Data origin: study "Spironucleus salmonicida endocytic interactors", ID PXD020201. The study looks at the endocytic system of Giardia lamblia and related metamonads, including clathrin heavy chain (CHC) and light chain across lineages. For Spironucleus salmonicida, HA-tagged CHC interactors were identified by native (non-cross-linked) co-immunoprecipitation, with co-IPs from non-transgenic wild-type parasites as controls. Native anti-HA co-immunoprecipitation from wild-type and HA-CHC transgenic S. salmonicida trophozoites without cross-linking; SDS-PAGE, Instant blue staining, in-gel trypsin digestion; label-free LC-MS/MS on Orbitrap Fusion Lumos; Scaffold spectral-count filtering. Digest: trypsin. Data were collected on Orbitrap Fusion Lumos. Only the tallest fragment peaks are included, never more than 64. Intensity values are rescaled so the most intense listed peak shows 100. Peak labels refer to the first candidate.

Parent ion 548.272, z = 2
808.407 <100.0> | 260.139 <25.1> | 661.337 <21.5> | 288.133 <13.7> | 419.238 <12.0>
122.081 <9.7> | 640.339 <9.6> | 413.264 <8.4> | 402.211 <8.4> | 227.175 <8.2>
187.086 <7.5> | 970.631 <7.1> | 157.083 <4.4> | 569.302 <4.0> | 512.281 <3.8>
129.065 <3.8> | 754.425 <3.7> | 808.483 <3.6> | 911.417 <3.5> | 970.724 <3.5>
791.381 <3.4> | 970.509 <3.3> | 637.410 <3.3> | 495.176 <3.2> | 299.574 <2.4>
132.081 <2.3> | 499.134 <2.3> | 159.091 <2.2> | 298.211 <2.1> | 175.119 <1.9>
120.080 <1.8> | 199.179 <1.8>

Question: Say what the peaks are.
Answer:
y1 +R 175.119
y3 +PF 419.238
y5 +NQ 661.337
y6 +F 808.407
b2 +TW 288.133
y3-NH3 402.211
y6-NH3 791.381
a2 260.139
imm. F 120.080
imm. W 159.091

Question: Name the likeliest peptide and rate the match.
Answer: TWFNQPFR (prob. 0.98)

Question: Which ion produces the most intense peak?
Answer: At m/z 808.407 the ion is y6, which denotes the last 6 residues (FNQPFR), charge 1+.